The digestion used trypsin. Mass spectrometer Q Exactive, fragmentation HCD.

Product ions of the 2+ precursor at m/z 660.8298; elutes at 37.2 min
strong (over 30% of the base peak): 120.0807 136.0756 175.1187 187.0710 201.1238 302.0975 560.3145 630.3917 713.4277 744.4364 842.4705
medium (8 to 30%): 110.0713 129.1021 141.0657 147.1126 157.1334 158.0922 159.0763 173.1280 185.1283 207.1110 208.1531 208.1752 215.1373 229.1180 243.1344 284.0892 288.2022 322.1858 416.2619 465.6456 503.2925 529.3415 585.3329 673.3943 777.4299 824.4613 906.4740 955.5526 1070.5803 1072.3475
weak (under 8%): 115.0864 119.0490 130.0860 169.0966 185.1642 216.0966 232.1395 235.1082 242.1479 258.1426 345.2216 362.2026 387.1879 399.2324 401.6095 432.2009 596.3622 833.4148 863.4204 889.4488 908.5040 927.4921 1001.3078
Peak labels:
175.1187: y1 +R
288.2022: y2 +L
416.2619: y3 +Q
529.3415: y4 +I
630.3917: y5 +T
777.4299: y6 +M(ox)
906.4740: y7 +E
187.0710: b2 +GE
302.0975: b3 +D
158.0922: y1-NH3
399.2324: y3-NH3
713.4277: y6-CH4SO
842.4705: y7-CH4SO
889.4488: y7-NH3
955.5526: y8-CH4SO
1070.5803: y9-CH4SO
284.0892: b3-H2O
159.0763: a2
Top candidate: GEDLEM(ox)TIQLR (almost certain)
Modifications: oxidation on M6; Molecular formula: C54H93N15O21S; Error: +4.5 ppm; Intensity explained: 40%; Bond coverage: 9 of 10; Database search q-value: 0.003; Neutral mass: 1319.645 Da; Specificity: one end was not made by the enzyme; Residues whose order the peaks leave open: G1-E2